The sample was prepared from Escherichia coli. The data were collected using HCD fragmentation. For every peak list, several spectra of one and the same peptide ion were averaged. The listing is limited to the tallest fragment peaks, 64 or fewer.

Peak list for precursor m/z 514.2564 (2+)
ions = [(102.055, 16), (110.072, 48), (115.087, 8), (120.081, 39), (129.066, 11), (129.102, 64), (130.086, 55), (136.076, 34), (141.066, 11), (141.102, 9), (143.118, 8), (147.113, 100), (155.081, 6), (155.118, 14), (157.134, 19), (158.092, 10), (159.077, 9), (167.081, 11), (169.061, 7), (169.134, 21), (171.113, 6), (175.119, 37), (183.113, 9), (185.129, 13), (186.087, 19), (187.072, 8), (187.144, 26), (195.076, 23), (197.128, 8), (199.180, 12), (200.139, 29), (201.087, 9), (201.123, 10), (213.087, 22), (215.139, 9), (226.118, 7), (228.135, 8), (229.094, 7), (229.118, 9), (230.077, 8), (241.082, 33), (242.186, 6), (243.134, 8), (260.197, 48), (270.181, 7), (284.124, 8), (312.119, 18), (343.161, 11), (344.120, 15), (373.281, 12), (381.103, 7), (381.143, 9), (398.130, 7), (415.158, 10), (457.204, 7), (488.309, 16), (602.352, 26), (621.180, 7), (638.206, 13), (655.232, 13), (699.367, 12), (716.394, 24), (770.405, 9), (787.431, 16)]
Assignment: Q(pyro)EANNDILK
Confidence: 99%
PTMs: cyclisation to pyroglutamate on Q1
Explained intensity: 49%
Bond coverage: 7 of 8
Explained peaks: 102.055 (imm. E), 129.102 (y1-H2O), 130.086 (y1-NH3), 147.113 (y1), 213.087 (a2), 241.082 (b2), 242.186 (y2-H2O), 260.197 (y2), 284.124 (a3), 312.119 (b3), 343.161 (NDI internal), 344.120 (NND internal), 373.281 (y3), 415.158 (ANND internal), 457.204 (NNDI internal), 488.309 (y4), 602.352 (y5), 638.206 (b6-NH3), 655.232 (b6), 699.367 (y6-NH3), 716.394 (y6), 770.405 (y7-NH3), 787.431 (y7)